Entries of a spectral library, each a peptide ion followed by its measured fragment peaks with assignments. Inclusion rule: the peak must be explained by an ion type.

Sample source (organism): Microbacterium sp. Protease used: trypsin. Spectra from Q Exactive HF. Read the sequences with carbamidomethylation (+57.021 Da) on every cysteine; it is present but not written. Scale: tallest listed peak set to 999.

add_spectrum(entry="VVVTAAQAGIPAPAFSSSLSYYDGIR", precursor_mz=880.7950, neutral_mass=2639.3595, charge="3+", data=[(199.144, 358, "b2"), (200.103, 73, "AQ internal"), (201.124, 70, "VT internal"), (266.150, 59, "PAP internal"), (271.142, 72, "AAQ internal"), (282.180, 53, "IPA internal"), (298.212, 95, "b3"), (316.166, 239, "PAF internal"), (337.187, 263, "PAPA internal"), (343.197, 92, "VTAA internal"), (345.225, 876, "y3"), (370.207, 51, "QAGI internal"), (371.228, 114, "VVTA internal"), (372.188, 63, "TAAQ internal"), (403.197, 152, "PAFS internal"), (452.290, 115, "b5-H2O"), (460.251, 130, "y4"), (470.298, 99, "b5"), (484.256, 114, "PAPAF internal"), (523.326, 73, "b6-H2O"), (541.333, 151, "b6"), (571.285, 98, "PAPAFS internal"), (623.314, 274, "y5"), (669.394, 173, "b7"), (722.422, 56, "b8-H2O"), (740.430, 213, "b8"), (779.442, 55, "b9-H2O"), (781.878, 93, "y14^2"), (786.378, 400, "y6"), (797.452, 317, "b9"), (873.411, 999, "y7"), (892.530, 60, "b10-H2O"), (910.537, 300, "b10"), (986.495, 344, "y8"), (1073.528, 360, "y9"), (1160.558, 393, "y10"), (1229.574, 55, "y11-H2O"), (1247.590, 465, "y11"), (1394.661, 249, "y12"), (1395.663, 264, "y12 isotope"), (1465.704, 91, "y13"), (1466.700, 92, "y13 isotope"), (1562.754, 240, "y14"), (1563.751, 332, "y14 isotope"), (1730.847, 195, "y16"), (1731.842, 297, "y16 isotope")])
Match probability: 0.99